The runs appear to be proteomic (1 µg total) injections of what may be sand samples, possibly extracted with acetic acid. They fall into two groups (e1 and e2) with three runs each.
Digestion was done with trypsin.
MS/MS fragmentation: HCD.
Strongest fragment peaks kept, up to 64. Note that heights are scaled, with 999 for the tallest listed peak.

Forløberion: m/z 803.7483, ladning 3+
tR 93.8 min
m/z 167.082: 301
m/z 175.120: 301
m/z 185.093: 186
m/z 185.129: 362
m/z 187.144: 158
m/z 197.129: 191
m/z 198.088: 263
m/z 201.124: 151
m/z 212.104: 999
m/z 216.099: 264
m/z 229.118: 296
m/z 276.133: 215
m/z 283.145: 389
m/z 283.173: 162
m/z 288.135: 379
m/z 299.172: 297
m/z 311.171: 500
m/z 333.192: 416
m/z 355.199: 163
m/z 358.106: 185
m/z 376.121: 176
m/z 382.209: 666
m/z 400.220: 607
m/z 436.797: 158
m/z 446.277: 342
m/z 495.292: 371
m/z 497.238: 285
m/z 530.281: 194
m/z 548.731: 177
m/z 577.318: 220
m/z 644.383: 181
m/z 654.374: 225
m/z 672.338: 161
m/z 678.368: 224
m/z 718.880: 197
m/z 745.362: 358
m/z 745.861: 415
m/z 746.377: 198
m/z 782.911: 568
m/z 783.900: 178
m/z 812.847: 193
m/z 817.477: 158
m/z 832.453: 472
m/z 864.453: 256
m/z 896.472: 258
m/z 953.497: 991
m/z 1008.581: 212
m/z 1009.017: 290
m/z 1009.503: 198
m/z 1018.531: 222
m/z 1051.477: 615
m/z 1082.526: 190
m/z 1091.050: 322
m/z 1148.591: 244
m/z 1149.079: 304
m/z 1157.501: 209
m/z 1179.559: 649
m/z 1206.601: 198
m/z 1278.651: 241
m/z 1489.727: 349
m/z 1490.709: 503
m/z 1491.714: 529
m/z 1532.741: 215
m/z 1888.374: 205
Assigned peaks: {"y(1)+": 175.120, "y(11)++": 718.880, "y(12)++": 782.911, "y(13)++": 832.453, "y(14)++": 896.472, "y(15)++": 953.497, "y(17)++": 1091.050, "b(2)+": 229.118, "y(16)-NH3++": 1009.017, "a(2)+": 201.124}
Potential peptides: {"IDFQNQVQTLMEELEFLRR": 0.90}
Mods: none
Theoretical neutral mass: 2408.2158 Da
Matched intensity: 19%
Bond coverage: 7 of 18
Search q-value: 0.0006
Observed mass: 2408.223 Da
Residues the ladder does not order: I1-D2, F3-Q4, T9-R18